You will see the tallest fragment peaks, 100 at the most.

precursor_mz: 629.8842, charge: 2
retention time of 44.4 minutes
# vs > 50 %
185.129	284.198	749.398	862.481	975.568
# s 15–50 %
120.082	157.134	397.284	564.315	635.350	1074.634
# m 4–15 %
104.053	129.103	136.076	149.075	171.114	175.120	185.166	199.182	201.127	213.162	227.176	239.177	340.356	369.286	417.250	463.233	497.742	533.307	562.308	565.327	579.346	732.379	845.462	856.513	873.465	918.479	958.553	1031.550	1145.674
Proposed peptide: LAVLLNAFLER (confident)
Monoisotopic mass: 1257.7445 Da | Matched intensity: 84% | Backbone bonds with an ion: 9 of 10 | Protein: Glutamate--tRNA ligase (gltX, A0A4P6HHH1) | Observed mass: 1257.754 Da | Residues whose order the peaks leave open: L9-E10
Peaks accounted for:
F immonium	120.082
a2	157.134
internal AV	171.114
y1	175.120
b2	185.129
internal VL-CO	185.166
internal LL-CO	199.182
internal VL	213.162
internal LL	227.176
b3	284.198
a4	369.286
b4	397.284
y3	417.250
y4	564.315
y5	635.350
y6-NH3	732.379
y6	749.398
y7-NH3	845.462
y7	862.481
y8	975.568
y9	1074.634
y10	1145.674
Probable second peptide in the scan: YRNPVLILGDAIVGQMK (3+, m/z 629.69): y4 463.233, y5 562.308, b7 856.513, y9 918.479

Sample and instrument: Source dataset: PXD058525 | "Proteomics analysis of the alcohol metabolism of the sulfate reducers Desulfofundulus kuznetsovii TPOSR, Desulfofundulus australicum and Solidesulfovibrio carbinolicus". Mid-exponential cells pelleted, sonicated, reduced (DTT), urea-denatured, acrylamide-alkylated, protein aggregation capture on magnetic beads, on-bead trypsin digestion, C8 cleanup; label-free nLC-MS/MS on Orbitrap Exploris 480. Recorded for this sample: material: cells; genotype: wild type; treatment: electron donor: methanol; dose: 20 mM; medium: sulfate basal medium with cobalt and vitamin B12; time: mid-exponential phase. The proteins underwent trypsin digestion. Instrument: Orbitrap Exploris 480 (fragmentation by HCD).